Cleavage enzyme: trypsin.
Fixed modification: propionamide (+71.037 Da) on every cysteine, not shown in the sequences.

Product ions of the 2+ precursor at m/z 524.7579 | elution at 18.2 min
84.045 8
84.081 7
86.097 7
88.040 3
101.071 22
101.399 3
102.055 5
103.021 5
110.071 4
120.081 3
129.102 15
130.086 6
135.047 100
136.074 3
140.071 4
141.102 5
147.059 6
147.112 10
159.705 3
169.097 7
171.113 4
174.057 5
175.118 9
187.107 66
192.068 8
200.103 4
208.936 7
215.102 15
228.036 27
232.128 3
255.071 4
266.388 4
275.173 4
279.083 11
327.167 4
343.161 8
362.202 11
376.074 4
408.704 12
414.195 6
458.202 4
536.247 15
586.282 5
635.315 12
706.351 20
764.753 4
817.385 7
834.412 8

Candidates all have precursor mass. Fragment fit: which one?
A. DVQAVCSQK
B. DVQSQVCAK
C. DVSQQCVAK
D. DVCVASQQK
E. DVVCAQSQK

Select A (DVQAVCSQK).

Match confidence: 0.99
Peak annotations: y1 at 147.112; y2 at 275.173; y3 at 362.202; y4 at 536.247; y5 at 635.315; y6 at 706.351; y7 at 834.412; b2 at 215.102; b3 at 343.161; b4 at 414.195; y1-H2O at 129.102; y1-NH3 at 130.086; y7-NH3 at 817.385; y7-H2O++ at 408.704; a1 at 88.040; a2 at 187.107; Q-NH3 immonium at 84.045; K-NH3 immonium at 84.081; Q immonium at 101.071